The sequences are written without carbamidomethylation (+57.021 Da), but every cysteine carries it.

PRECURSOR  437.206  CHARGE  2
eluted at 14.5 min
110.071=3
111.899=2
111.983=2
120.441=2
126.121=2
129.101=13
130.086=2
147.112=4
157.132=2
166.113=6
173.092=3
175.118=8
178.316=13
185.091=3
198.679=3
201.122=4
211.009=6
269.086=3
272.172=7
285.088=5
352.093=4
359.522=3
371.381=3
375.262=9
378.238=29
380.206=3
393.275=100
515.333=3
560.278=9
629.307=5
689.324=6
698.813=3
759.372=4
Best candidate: [Acetyl]-AAESSNPR
Confidence: 90%
Mods: acetylation on the N-terminus
Molecular formula: C34H56N12O15
Matched intensity: 12%
Protein match: PHD finger protein ALFIN-LIKE 1 (AL1, Q9FFF5)
Location: 2-9
Species: Arabidopsis thaliana
Neutral mass: 872.397 Da
Order not shown by the fragments: A1-A2, S4-N6
What each peak is: 560.278: y5; 175.118: y1; 272.172: y2; 689.324: y6; 185.091: b2

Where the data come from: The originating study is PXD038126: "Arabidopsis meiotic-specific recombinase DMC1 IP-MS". Sample: Arabidopsis thaliana. Conditions of this sample: treatment: anti-FLAG immunoprecipitation. The proteins were cleaved with trypsin. Acquired on Orbitrap Fusion Lumos with HCD.